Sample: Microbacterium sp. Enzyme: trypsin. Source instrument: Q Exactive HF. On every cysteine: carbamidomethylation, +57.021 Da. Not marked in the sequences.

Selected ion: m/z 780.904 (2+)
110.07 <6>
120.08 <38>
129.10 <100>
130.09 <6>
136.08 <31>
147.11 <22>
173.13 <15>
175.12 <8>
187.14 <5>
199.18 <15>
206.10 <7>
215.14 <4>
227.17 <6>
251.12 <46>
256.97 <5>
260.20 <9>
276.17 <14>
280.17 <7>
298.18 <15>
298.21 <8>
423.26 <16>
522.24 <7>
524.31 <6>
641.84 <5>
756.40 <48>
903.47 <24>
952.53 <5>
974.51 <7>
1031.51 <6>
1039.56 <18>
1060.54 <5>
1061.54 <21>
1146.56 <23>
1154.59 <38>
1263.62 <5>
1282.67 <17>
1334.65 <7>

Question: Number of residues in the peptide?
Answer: The peptide has 13 residues.

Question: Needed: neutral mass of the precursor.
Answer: From (m/z − 1.00728) × 2 we get 1559.793 Da.

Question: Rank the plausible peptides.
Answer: MFKDSSEVLTYIK
Confidence: very high

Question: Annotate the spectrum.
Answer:
- 120.08: imm F
- 129.10: y1-H2O
- 130.09: y1-NH3
- 136.08: imm Y
- 147.11: y1
- 187.14: LT-CO internal
- 215.14: LT internal
- 251.12: a2
- 260.20: y2
- 276.17: FK internal
- 423.26: y3
- 522.24: b4
- 524.31: y4
- 641.84: y11 2+
- 952.53: y8
- 1039.56: y9
- 1154.59: y10
- 1282.67: y11

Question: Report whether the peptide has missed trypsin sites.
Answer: 1 left uncut: after K3.